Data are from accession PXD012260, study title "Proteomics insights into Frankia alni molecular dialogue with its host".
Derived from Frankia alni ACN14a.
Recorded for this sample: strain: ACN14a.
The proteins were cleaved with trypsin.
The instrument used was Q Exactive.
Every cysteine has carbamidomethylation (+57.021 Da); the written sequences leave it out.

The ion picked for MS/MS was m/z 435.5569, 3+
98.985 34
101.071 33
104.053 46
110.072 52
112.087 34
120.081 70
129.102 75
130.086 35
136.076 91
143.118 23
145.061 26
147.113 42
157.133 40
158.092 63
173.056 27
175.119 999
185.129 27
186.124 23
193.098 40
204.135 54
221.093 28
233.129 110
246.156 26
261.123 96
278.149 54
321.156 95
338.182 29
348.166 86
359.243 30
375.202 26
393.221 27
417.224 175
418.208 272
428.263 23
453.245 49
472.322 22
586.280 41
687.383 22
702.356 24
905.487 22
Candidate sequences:
  DGQVGYLRPDGK - probable
Modified residues: none | Monoisotopic mass: 1303.6521 Da | Precursor mass error: -2.4 ppm | Intensity explained: 18% | Bonds covered: 4 of 11 | From protein: S-adenosylmethionine synthase (metK, Q0RF87) | Residues: 166-177 | Protein's organism: Frankia alni | Precursor neutral mass: 1303.649 Da | Order not shown by the fragments: D1-G2, Q3-V4, G5-D10
Interpreted peaks: immonium Y at 136.076, y_1-H2O at 129.102, y_2 at 204.135, y_5-NH3^2 at 278.149, y_8^2 at 453.245, y_1 at 147.113, y_1-NH3 at 130.086, immonium R-NH3 at 112.087, immonium Q at 101.071, b_2 at 173.056, a_2 at 145.061, y_2-H2O at 186.124, y_8 at 905.487